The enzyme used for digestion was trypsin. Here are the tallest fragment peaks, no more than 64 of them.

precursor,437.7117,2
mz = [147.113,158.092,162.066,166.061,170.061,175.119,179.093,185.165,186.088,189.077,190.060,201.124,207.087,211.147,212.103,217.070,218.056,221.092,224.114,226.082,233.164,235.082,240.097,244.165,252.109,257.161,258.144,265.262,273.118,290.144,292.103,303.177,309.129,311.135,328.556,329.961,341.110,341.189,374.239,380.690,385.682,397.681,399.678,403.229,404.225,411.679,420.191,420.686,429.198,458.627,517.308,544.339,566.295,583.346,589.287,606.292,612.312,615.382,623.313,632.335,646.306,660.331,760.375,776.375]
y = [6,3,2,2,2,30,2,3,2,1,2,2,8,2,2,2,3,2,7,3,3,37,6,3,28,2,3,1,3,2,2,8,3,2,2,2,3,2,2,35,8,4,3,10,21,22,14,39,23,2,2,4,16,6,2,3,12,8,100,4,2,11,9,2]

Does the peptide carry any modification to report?
None.

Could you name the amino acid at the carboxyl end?
The residue is arginine (R).

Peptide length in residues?
Peptide length = 7 residues.

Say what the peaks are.
| m/z | ion |
|---|---|
| 158.092 | y1-NH3+ |
| 175.119 | y1+ |
| 221.092 | int. GY |
| 224.114 | a2+ |
| 235.082 | b2-NH3+ |
| 252.109 | b2+ |
| 273.118 | y2-NH3+ |
| 290.144 | y2+ |
| 292.103 | b3-NH3+ |
| 309.129 | b3+ |
| 380.690 | y6++ |
| 403.229 | y3+ |
| 429.198 | p-NH3++ |
| 566.295 | y4+ |
| 606.292 | y5-NH3+ |
| 623.313 | y5+ |
| 760.375 | y6+ |

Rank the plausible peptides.
NHGYLDR
Certainty: 99%

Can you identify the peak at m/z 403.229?
Peak at m/z 403.229, assigned y3+: the last 3 residues (LDR), charge 1+.

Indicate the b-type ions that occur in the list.
b2 and b3.